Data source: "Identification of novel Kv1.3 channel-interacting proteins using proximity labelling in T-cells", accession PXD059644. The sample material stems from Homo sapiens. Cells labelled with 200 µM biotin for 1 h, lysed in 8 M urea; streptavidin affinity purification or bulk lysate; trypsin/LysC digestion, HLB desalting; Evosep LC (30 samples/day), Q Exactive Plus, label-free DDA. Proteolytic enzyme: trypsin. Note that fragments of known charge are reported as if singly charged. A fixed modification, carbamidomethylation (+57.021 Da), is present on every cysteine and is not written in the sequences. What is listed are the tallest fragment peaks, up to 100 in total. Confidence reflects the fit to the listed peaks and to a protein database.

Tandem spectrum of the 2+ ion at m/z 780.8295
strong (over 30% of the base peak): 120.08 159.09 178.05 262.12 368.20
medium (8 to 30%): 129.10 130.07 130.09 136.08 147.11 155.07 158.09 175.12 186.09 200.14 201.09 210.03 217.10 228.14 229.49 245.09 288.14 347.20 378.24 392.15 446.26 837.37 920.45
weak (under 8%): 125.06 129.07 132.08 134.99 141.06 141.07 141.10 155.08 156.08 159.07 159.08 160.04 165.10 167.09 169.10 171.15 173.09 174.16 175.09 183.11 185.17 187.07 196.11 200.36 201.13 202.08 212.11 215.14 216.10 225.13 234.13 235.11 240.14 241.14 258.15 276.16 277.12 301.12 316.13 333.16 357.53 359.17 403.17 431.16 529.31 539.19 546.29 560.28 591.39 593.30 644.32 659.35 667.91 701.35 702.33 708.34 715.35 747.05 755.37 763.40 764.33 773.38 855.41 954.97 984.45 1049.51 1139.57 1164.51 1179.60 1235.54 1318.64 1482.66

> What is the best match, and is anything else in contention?
FNADEFEDM(ox)VAEK (confidence 0.99)

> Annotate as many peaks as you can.
120.08 is immonium F, 129.10 is y1-H2O+, 130.09 is y1-NH3+, 147.11 is y1+, 234.13 is a2+, 245.09 is b2-NH3+, 258.15 is y2-H2O+, 262.12 is b2+, 276.16 is y2+, 301.12 is NAD internal, 316.13 is b3-NH3+, 333.16 is b3+, 347.20 is y3+, 392.15 is DEF internal, 431.16 is b4-NH3+, 446.26 is y4+, 593.30 is y5+, 708.34 is y6+, 773.38 is y7-CH4SO+, 837.37 is y7+, 920.45 is y8-CH4SO+, 984.45 is y8+, 1164.51 is y10-CH4SO+

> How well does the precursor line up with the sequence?
Calculated m/z: 780.8298; error: -0.3 ppm.